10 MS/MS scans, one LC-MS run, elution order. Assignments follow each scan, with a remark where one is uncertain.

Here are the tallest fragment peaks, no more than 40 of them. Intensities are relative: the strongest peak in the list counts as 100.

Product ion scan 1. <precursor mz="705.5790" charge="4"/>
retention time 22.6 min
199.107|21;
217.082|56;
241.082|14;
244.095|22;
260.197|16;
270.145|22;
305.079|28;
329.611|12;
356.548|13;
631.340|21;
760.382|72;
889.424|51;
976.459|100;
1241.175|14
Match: TPAN(deam)GKKEEDQNASEELSEEDQQLK with an M+1 precursor, probability 65%; or TPANGKKEEDQN(deam)ASEELSEEDQQLK with an M+1 precursor, probability 15%; or another sequence or form, probability 20%
Labelled peaks (top candidate):
m/z 260.20: y2
m/z 631.34: y5
m/z 760.38: y6
m/z 889.42: y7
m/z 976.46: y8
m/z 199.11: b2
m/z 270.15: b3
m/z 217.08: internal SE

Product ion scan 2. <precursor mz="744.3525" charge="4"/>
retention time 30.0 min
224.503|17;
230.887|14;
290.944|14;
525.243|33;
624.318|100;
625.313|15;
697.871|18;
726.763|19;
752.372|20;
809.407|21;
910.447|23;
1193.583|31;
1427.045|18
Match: HNTTAVQAAQAEDSELNPWTGQPHSQR with an M+1 precursor, probability 50%; or HNTTAVQAAQAEDSELN(deam)PWTGQPHSQR, probability 5%; or another sequence or form, probability 45%
Labelled peaks (top candidate):
m/z 809.41: y7
m/z 910.45: y8
m/z 1193.58: y10
m/z 525.24: b5
m/z 624.32: b6
m/z 752.37: b7

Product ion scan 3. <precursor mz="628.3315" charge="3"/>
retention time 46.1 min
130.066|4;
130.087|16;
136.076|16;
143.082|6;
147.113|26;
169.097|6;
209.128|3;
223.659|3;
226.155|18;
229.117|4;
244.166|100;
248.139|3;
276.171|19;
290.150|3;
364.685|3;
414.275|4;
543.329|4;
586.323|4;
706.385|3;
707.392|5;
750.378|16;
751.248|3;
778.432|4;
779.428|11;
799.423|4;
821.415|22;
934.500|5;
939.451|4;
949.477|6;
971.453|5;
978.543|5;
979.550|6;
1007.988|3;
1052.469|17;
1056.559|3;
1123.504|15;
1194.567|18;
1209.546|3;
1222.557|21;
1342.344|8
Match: AAFKPAYEAIAAAGDAVPK with a sodium ion in place of a proton (+21.982 Da) (unlocalised), probability 90%
Organism: Sordaria macrospora
Labelled peaks:
m/z 147.11: y1
m/z 244.17: y2
m/z 414.28: y4
m/z 750.38: y8
m/z 821.42: y9
m/z 934.50: y10
m/z 143.08: b2
m/z 290.15: b3
m/z 949.48: b9
m/z 130.09: y1-17
m/z 226.16: y2-18
m/z 169.10: internal PA
m/z 276.17: internal FK
m/z 136.08: imm. Y

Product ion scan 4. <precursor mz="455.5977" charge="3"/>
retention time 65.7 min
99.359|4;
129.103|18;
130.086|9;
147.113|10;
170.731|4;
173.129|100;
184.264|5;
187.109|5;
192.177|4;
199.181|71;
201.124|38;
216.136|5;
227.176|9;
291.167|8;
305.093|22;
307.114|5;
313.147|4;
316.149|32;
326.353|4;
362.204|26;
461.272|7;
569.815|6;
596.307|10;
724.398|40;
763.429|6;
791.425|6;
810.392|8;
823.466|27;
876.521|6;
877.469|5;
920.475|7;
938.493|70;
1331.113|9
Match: unknown

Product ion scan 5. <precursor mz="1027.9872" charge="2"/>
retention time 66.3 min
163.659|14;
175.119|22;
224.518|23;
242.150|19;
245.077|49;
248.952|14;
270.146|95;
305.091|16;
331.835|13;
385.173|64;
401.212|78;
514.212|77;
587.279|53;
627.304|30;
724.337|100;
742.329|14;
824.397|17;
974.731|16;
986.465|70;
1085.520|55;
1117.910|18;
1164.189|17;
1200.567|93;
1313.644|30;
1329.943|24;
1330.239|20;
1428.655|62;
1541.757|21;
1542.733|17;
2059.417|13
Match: (fo)-IQDELDLDVYVHGEPER, probability 90%
Modifications: formylation on the N-terminus
Calculated monoisotopic mass: 2053.9593 Da
Precursor mass error: +0.3 ppm
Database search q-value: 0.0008
Organism: Sordaria macrospora
Labelled peaks:
m/z 175.12: y1
m/z 401.21: y3
m/z 587.28: y5
m/z 724.34: y6
m/z 986.47: y8
m/z 1085.52: y9
m/z 1200.57: y10
m/z 1313.64: y11
m/z 1428.66: y12
m/z 1541.76: y13
m/z 270.15: b2
m/z 385.17: b3
m/z 514.21: b4
m/z 627.30: b5
m/z 742.33: b6
m/z 242.15: a2
m/z 245.08: internal DE

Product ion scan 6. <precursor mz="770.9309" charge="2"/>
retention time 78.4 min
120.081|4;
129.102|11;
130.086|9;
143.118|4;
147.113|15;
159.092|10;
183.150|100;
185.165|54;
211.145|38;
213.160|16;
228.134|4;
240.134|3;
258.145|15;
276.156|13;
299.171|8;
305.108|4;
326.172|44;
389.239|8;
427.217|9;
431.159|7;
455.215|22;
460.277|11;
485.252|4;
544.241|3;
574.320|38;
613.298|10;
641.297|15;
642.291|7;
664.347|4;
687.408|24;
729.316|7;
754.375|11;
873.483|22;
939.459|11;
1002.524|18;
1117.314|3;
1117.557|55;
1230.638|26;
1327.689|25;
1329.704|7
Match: IVPLDEWINALEK with an M+1 precursor, probability 99%
Modifications: none
Calculated monoisotopic mass: 1538.8344 Da
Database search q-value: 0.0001
Organism: Sordaria macrospora
Labelled peaks:
m/z 147.11: y1
m/z 276.16: y2
m/z 389.24: y3
m/z 460.28: y4
m/z 574.32: y5
m/z 687.41: y6
m/z 873.48: y7
m/z 1002.52: y8
m/z 1117.56: y9
m/z 1230.64: y10
m/z 1327.69: y11
m/z 664.35: y11(2+)
m/z 213.16: b2
m/z 129.10: y1-18
m/z 130.09: y1-17
m/z 258.15: y2-18
m/z 185.17: a2
m/z 183.15: internal PL-28
m/z 211.15: internal PL
m/z 228.13: internal IN
m/z 299.17: internal INA
m/z 326.17: internal PLD
m/z 431.16: internal DEW
m/z 455.22: internal PLDE
m/z 485.25: internal WINA
m/z 544.24: internal LDEW
m/z 641.30: internal PLDEW
m/z 754.38: internal PLDEWI
m/z 159.09: imm. W

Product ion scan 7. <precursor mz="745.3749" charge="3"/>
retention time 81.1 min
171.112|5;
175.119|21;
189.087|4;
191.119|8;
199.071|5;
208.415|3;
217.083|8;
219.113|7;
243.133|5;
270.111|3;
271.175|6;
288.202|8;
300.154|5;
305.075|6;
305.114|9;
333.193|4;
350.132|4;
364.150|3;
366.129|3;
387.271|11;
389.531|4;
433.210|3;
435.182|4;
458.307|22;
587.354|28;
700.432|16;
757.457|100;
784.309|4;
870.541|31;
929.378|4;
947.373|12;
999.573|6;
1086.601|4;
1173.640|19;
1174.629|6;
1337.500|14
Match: FASEFSDYLSSEIGLEAVLR with an M+1 precursor, probability 99%
Modifications: none
Calculated monoisotopic mass: 2232.0950 Da
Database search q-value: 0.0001
Organism: Sordaria macrospora
Labelled peaks:
m/z 175.12: y1
m/z 288.20: y2
m/z 387.27: y3
m/z 458.31: y4
m/z 587.35: y5
m/z 700.43: y6
m/z 757.46: y7
m/z 870.54: y8
m/z 999.57: y9
m/z 1086.60: y10
m/z 1173.64: y11
m/z 219.11: b2
m/z 435.18: b4
m/z 784.31: b7
m/z 947.37: b8
m/z 271.18: y2-17
m/z 929.38: b8-18
m/z 191.12: a2
m/z 171.11: internal IG
m/z 189.09: internal SE-28
m/z 199.07: internal SE-18
m/z 217.08: internal SE
m/z 243.13: internal EI
m/z 300.15: internal EIG
m/z 350.13: internal FSD
m/z 364.15: internal SEF
m/z 366.13: internal SDY

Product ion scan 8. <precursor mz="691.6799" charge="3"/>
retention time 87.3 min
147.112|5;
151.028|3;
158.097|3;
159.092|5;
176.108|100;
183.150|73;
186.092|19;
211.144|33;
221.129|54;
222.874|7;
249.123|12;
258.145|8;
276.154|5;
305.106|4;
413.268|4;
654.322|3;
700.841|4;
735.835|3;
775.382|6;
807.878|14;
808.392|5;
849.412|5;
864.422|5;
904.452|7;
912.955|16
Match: FTPIVDYVAAVAGQLVDEK, carrying a calcium ion in place of two protons (+37.947 Da) at an undetermined site, probability 40%; or another sequence or form, probability 60%
Labelled peaks:
m/z 147.11: y1
m/z 276.15: y2
m/z 700.84: y13(2+)
m/z 807.88: y15(2+)
m/z 864.42: y16(2+)
m/z 912.96: y17(2+)
m/z 249.12: b2
m/z 258.15: y2-18
m/z 904.45: y17-17(2+)
m/z 221.13: a2

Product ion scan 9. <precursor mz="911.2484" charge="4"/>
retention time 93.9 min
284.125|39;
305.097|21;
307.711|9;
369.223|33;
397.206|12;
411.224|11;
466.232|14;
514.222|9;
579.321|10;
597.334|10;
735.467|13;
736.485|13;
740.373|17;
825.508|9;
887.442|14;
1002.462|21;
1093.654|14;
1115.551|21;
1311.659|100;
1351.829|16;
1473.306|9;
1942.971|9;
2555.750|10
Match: STGLPLGLLLQPLAETQPGELSIPVLDFGEQGPPR with an M+2 precursor, probability 55%; or another sequence or form, probability 45%
Labelled peaks:
m/z 369.22: y3
m/z 740.37: y7
m/z 887.44: y8
m/z 1002.46: y9
m/z 1115.55: y10
m/z 1311.66: y12
m/z 1093.65: b11
m/z 284.13: internal PGE
m/z 397.21: internal PGEL
m/z 411.22: internal PLAE

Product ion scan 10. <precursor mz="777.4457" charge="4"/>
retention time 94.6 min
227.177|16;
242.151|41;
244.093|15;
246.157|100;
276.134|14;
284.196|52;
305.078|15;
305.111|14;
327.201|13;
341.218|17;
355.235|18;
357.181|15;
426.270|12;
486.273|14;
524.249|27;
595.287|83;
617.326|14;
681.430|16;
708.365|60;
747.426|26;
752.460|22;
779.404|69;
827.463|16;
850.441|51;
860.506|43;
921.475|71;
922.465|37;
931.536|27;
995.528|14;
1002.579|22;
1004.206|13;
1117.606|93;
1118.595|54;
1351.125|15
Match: VALLAAAAAANLEVLQLINEPVAAALAYDAR with an M+1 precursor, probability 80%; or another sequence or form, probability 20%
Labelled peaks:
m/z 246.16: y2
m/z 524.25: y4
m/z 595.29: y5
m/z 708.37: y6
m/z 779.40: y7
m/z 850.44: y8
m/z 921.48: y9
m/z 1117.61: y11
m/z 284.20: b3
m/z 681.43: b8
m/z 752.46: b9
m/z 227.18: internal LL
m/z 242.15: internal LQ
m/z 244.09: internal NE
m/z 327.20: internal LAAA
m/z 341.22: internal VLQ
m/z 355.24: internal LQL

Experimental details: The sample was sourced from Sordaria macrospora. Sample details: genotype: wild type; medium: SWG medium. Enzyme: trypsin. Setup: Q Exactive HF, HCD.